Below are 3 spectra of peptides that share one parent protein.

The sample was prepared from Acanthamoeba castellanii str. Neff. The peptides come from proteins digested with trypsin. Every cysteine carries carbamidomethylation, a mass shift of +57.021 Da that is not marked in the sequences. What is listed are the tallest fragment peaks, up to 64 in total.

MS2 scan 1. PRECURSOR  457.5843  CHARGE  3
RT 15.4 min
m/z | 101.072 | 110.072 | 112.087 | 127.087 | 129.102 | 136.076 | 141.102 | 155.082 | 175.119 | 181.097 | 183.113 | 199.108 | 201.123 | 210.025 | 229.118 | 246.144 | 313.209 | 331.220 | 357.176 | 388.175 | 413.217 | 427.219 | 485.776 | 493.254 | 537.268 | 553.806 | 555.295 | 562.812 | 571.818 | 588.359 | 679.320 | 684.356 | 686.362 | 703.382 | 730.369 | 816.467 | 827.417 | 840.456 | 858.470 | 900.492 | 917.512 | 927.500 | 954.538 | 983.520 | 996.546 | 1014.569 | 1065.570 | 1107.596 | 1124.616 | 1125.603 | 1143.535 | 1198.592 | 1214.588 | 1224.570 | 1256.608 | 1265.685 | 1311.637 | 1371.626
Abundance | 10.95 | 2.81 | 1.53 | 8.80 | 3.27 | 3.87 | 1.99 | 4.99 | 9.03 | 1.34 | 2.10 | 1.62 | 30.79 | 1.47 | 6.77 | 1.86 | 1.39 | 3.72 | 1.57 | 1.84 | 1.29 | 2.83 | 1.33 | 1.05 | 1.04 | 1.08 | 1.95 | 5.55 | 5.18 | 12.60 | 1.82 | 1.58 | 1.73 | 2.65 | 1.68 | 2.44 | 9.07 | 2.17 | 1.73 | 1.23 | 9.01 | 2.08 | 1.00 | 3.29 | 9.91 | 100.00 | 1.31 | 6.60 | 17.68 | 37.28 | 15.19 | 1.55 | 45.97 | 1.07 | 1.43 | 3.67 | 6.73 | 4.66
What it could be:
* DLQPTIDKERR	99%
Fragment matches:
Q immonium: 101.072
R-17 immonium: 112.087
y1: 175.119
internal PT-18: 181.097
internal PT: 199.108
a2: 201.123
b2: 229.118
y2-18: 313.209
y2: 331.220
b3: 357.176
internal PTID: 427.219
b5-18: 537.268
y9-18^2: 562.812
y9^2: 571.818
y4: 588.359
internal PTIDKE: 684.356
y5-17: 686.362
y5: 703.382
y6: 816.467
y7-17: 900.492
y7: 917.512
y8: 1014.569
y9-18: 1124.616
y9-17: 1125.603

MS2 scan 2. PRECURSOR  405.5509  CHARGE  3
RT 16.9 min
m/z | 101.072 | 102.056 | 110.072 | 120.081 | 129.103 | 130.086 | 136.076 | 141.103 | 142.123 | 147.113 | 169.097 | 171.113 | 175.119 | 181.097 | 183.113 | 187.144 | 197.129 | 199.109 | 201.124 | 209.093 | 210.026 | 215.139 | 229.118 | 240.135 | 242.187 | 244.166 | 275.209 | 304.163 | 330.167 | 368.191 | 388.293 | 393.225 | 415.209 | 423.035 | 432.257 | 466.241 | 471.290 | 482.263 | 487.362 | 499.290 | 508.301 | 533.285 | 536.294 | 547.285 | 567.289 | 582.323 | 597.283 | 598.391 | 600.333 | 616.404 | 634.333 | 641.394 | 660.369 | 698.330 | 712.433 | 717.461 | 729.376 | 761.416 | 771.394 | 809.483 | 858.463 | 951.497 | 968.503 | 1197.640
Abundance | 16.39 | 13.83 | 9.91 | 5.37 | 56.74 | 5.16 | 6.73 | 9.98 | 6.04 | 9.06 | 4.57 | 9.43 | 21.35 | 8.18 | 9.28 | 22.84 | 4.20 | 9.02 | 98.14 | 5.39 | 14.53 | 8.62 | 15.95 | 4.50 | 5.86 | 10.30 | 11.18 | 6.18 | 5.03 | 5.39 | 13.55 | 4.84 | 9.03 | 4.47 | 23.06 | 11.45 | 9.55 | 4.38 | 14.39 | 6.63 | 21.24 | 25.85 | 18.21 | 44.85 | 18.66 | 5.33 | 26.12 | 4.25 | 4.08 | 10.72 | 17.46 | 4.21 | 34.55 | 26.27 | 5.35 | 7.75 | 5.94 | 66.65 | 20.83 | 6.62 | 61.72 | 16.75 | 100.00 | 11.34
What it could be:
* DLQPTIDKER	99%
Fragment matches:
Q immonium: 101.072
E immonium: 102.056
internal PT-28: 171.113
y1: 175.119
internal PT-18: 181.097
internal TI-28: 187.144
internal TI-18: 197.129
internal PT: 199.109
a2: 201.124
internal TI: 215.139
b2: 229.118
y2: 304.163
internal TID: 330.167
y3: 432.257
y4: 547.285
y5: 660.369
y6: 761.416
y7: 858.463
Apparently also in the isolation window: KQEITEVLKK [z=3] - y1 147.113, y2 275.209, y3 388.293, y4 487.362, b4 499.290, b5 600.333, y5 616.404, b6 729.376

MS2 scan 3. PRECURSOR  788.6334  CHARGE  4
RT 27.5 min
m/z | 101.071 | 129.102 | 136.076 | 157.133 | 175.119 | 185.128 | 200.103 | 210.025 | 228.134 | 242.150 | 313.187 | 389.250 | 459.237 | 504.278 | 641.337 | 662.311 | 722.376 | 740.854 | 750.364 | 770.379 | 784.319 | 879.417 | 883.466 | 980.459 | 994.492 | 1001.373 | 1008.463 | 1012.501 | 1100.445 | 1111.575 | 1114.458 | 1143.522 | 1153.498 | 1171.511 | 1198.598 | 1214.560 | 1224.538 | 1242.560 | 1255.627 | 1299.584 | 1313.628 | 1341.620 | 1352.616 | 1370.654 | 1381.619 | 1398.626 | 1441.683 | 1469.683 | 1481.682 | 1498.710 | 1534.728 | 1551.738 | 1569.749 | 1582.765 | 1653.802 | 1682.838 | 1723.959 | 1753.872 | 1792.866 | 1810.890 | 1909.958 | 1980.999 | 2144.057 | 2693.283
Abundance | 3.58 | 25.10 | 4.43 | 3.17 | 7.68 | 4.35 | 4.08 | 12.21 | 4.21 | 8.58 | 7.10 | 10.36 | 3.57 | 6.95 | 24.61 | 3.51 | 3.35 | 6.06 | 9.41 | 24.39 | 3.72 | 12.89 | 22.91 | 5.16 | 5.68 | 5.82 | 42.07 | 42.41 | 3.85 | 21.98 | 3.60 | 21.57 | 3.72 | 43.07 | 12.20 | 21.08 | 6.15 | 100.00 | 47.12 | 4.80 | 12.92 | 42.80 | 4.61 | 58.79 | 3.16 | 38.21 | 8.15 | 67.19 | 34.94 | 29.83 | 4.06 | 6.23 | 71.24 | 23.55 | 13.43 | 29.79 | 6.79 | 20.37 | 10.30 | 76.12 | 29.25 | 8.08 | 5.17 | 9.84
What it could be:
* KIGCPGHEEYAVGALAQDGSVELEHDTLR	99%
Fragment matches:
Q immonium: 101.071
Y immonium: 136.076
internal AL-28: 157.133
y1: 175.119
internal AL: 185.128
internal AQ: 200.103
internal AVG: 228.134
internal GAL: 242.150
internal LAQ: 313.187
y3: 389.250
b4: 459.237
y4: 504.278
y5: 641.337
b12-18^2: 662.311
a7: 722.376
y13-18^2: 740.854
b7: 750.364
y6: 770.379
b8: 879.417
y7: 883.466
a9: 980.459
y8-18: 994.492
b9: 1008.463
y8: 1012.501
y9: 1111.575
a10: 1143.522
b10-18: 1153.498
b10: 1171.511
y10: 1198.598
a11: 1214.560
b11-18: 1224.538
b11: 1242.560
y11: 1255.627
a12: 1313.628
b12: 1341.620
y12: 1370.654
b13-17: 1381.619
a14: 1441.683
b14: 1469.683
y13-17: 1481.682
y13: 1498.710
y14-18: 1551.738
y14: 1569.749
b15: 1582.765
b16: 1653.802
y15: 1682.838
y16: 1753.872
y17-18: 1792.866
y17: 1810.890
y18: 1909.958
y19: 1980.999
y20: 2144.057
y25: 2693.283

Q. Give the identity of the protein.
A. Phosphoribosyltransferase domain-containing protein (ACA1_183300, L8HAD1).

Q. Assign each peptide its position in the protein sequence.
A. KIGCPGHEEYAVGALAQDGSVELEHDTLR (64-92), DLQPTIDKER (100-109), DLQPTIDKERR (100-110).

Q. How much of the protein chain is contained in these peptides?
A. 16% coverage, from 40 of 246 residues.